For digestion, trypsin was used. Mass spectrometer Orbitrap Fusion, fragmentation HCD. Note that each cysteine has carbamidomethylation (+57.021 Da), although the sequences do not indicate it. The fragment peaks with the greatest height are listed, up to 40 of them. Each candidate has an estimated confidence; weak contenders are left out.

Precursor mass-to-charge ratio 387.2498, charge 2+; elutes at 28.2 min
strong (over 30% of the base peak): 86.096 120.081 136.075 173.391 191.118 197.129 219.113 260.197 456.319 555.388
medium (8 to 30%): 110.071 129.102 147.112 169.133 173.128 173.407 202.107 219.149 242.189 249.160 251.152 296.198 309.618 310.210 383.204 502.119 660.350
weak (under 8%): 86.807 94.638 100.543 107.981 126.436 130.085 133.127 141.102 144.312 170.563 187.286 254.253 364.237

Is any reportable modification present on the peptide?
No modifications to list.

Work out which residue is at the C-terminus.
Lysine, symbol K.

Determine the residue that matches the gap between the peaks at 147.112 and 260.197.
Gap of 113.085 observed, consistent with residue mass 113.084 for leucine or isoleucine (L/I).

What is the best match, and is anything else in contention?
AFVPVIK
Posterior probability: 90%
Other possibilities: none found

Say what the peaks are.
  147.112 y1 +K
  260.197 y2 +I
  456.319 y4 +PV
  555.388 y5 +V
  219.113 b2 +AF
  129.102 y1-H2O
  130.085 y1-NH3
  242.189 y2-H2O
  191.118 a2
  169.133 internal VP-CO
  197.129 internal VP
  296.198 internal VPV
  310.210 internal PVI
  86.096 imm(L/I)
  120.081 imm(F)